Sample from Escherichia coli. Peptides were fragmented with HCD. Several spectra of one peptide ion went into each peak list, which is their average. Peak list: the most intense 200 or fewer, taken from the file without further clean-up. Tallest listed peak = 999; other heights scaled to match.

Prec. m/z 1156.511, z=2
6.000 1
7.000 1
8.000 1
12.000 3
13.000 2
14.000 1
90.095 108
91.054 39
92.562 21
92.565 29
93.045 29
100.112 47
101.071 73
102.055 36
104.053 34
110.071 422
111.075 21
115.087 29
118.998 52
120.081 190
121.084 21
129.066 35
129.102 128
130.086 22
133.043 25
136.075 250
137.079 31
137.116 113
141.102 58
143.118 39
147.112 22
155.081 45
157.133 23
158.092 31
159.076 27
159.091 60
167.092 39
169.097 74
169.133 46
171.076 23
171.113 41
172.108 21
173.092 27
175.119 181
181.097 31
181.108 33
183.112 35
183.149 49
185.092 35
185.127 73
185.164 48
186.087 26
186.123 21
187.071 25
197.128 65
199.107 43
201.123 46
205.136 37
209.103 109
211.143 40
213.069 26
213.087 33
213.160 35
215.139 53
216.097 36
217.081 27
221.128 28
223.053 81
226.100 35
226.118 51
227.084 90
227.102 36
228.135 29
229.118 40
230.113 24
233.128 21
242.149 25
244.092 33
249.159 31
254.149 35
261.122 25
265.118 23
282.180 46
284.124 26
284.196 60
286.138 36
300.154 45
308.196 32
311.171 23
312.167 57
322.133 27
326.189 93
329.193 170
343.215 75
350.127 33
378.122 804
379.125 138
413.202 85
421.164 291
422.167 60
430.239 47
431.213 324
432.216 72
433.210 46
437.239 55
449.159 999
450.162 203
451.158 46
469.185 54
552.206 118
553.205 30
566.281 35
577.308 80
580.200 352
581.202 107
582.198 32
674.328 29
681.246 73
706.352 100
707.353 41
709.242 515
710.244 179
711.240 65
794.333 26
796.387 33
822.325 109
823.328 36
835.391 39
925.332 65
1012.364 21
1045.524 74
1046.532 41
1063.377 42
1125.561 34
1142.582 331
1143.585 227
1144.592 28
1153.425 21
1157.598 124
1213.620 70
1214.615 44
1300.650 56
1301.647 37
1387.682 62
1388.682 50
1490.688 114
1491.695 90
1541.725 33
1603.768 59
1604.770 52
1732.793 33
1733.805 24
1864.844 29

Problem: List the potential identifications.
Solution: C[-17.0265]PHAMEIC[+57.0215]SSAPPLEEFTPGR (almost certain, 98%)

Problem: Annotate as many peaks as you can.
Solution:
102.06 E immonium
104.05 M immonium
110.07 H immonium
111.08 H immonium isotope
120.08 F immonium
121.08 F immonium isotope
133.04 C(cam) immonium
158.09 y1-NH3
175.12 y1
308.20 internal PPL
312.17 y3-NH3
329.19 y3
430.24 y4
437.24 internal PPLE
469.19 internal HAME
566.28 internal PPLEE
577.31 y5
706.35 y6
707.35 y6 isotope
835.39 y7
925.33 b8
1012.36 b9
1045.52 y9
1046.53 y9 isotope
1125.56 y10-NH3
1142.58 y10
1143.59 y10 isotope
1144.59 y10 2nd isotope
1213.62 y11
1214.62 y11 isotope
1300.65 y12
1301.65 y12 isotope
1387.68 y13
1388.68 y13 isotope